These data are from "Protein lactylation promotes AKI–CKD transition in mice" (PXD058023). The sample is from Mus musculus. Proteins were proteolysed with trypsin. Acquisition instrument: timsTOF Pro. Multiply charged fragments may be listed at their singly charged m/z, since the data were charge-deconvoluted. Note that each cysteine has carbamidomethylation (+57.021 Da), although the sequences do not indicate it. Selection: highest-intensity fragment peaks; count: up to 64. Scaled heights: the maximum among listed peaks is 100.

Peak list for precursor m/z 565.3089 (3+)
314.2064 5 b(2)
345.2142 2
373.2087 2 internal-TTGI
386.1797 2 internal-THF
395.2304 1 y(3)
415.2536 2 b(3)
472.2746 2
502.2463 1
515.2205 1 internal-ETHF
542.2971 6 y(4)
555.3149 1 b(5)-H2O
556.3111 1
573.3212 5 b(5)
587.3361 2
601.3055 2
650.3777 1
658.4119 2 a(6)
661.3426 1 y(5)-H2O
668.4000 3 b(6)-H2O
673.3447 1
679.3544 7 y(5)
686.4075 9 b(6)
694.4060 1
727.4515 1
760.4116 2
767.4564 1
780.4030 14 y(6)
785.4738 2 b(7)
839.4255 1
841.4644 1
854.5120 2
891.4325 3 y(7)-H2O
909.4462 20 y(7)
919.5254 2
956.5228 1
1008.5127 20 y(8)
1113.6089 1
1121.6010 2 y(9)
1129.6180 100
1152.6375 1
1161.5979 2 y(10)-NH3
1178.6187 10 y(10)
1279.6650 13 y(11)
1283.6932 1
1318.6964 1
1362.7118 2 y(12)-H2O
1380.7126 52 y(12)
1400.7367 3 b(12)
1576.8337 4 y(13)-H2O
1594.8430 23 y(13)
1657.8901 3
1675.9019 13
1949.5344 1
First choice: VK[hydroxyisobutyryl]TTGIVETHFTFK
Probability: 90%
PTMs: hydroxyisobutyrylation on K2
Precursor mass error: -2.2 ppm
Matched intensity: 60%
Bond coverage: 12 of 13
Measured neutral mass: 1692.905 Da
Order not fixed by the main ion series: F13-K14